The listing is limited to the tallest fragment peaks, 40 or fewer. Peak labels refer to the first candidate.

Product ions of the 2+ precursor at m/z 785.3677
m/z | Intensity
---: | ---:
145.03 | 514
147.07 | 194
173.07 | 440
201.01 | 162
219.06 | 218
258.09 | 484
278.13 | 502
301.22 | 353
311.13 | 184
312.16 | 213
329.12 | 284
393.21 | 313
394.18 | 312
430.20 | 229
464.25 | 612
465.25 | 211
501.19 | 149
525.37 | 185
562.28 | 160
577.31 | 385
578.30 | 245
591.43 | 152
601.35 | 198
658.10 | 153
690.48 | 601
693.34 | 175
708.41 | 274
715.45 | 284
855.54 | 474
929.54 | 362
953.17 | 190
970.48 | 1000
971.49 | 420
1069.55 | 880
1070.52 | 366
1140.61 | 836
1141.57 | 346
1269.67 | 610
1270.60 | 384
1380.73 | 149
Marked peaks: 145.03 = a2; 147.07 = y1; 173.07 = b2; 278.13 = y2; 301.22 = b3; 393.21 = y3; 430.20 = b4; 464.25 = y4; 465.25 = y4 M+1; 501.19 = b5; 577.31 = y5; 708.41 = y6; 715.45 = b7; 855.54 = y7; 970.48 = y8; 971.49 = y8 M+1; 1069.55 = y9; 1070.52 = y9 M+1; 1140.61 = y10; 1141.57 = y10 M+1; 1269.67 = y11; 1270.60 = y11 M+1; 1380.73 = y12-NH3
Call: TAQEAVDFMIADMK [firm]
Molecular formula: C67H108N16O23S2
Precursor mass error: -0.4 ppm
Cleavages seen: 12 of 13
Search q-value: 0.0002
Source protein: Extracellular solute-binding protein family 1 (Ccel_2112, B8I424)
Position in protein: 429-442

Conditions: The sample: organism: Ruminiclostridium cellulolyticum + Desulfovibrio vulgaris + Methanospirillum hungatei + Methanosaeta concilii; strain: H10 + Hildenborough + JF-1 + GP6; material: cells (quad-culture cell pellet); medium: modified VM medium with 10 g/L cellulose. The proteins underwent trypsin digestion. Setup: LTQ Orbitrap Elite, HCD. Expect fragment mass errors of up to 0.5 m/z.